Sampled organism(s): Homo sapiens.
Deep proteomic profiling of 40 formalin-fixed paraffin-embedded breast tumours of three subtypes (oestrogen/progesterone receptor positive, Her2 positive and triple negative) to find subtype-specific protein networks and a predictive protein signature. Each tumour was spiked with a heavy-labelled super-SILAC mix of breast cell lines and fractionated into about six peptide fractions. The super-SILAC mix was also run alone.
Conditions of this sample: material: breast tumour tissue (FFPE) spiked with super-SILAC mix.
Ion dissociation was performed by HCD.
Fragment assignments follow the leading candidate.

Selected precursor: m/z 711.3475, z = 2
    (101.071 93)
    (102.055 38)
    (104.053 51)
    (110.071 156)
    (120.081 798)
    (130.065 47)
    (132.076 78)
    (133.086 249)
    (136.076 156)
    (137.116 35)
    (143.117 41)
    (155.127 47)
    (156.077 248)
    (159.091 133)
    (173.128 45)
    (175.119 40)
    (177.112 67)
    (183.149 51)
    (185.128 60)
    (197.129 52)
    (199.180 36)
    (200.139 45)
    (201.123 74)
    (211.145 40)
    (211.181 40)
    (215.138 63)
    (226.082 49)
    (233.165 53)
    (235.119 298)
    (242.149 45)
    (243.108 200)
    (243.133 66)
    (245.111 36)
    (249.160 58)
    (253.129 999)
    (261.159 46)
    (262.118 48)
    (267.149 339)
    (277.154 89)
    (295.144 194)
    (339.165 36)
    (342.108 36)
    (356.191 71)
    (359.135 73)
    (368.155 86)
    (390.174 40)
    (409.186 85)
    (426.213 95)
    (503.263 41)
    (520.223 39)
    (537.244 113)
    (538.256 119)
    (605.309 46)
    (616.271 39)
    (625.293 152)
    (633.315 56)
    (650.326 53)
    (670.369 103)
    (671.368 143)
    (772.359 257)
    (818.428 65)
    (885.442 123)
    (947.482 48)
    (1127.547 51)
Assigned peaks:
m/z 156.077: y1
m/z 253.129: y2
m/z 368.155: y3
m/z 538.256: y5
m/z 625.293: y6
m/z 772.359: y7
m/z 885.442: y8
m/z 1127.547: y10
m/z 295.144: b2
m/z 409.186: b3
m/z 537.244: b4
m/z 650.326: b5
m/z 235.119: y2-H2O
m/z 520.223: b4-NH3
m/z 267.149: a2
m/z 233.165: LF-CO internal
m/z 242.149: QL internal
m/z 243.108: NQ internal
m/z 261.159: LF internal
m/z 262.118: FN internal
m/z 356.191: NQL internal
m/z 390.174: FNQ internal
m/z 503.263: FNQL internal
m/z 101.071: imm Q
m/z 110.071: imm H
m/z 120.081: imm F
Shortlist: {"FFNQLFSGLDPH": 0.99}
PTMs: none; Elemental formula: C68H92N16O18; Calculated monoisotopic mass: 1420.6776 Da; Error: +2.0 ppm; From protein: Cysteine sulfinic acid decarboxylase (CSAD, Q9Y600); Location: 89-100; Measured neutral mass: 1420.680 Da; Stretches of unproven order: G8-L9